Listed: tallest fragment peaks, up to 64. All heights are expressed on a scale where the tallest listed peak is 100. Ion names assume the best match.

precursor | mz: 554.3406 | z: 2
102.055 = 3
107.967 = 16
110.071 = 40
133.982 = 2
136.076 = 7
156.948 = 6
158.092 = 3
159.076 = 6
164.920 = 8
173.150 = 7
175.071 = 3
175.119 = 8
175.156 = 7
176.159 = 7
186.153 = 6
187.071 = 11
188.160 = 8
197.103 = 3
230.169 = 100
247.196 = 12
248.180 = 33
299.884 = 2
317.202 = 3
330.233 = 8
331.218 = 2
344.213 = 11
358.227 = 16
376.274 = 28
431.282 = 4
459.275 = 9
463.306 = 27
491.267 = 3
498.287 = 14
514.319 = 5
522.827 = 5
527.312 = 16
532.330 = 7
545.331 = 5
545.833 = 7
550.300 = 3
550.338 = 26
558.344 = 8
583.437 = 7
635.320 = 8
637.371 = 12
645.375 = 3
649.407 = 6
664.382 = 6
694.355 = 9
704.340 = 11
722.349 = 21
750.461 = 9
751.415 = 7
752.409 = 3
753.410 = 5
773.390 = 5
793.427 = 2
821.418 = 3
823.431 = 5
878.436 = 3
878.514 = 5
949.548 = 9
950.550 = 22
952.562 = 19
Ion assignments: 230.169 intact tag, 376.274 y1, 463.306 y2, 550.338 y3, 358.227 b2, 750.461 y5, 330.233 a2, 558.344 b4, 532.330 y3-H2O, 545.331 p-H2O 2+, 645.375 b5
First choice: (tmt)-GASLSSK(tmt)
Confidence in the match: 80%
Other possibilities: n/a
Measured neutral mass: 1106.667 Da

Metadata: The sample was taken from Mus musculus. The sample: material: CD4+ T cell blasts; extract: streptavidin affinity purification; mixed: p110δ-AviTag vs control pull-down, unstimulated vs TCR-stimulated. Digestion was done with trypsin. The instrument was Q Exactive Plus, and the fragmentation method was HCD.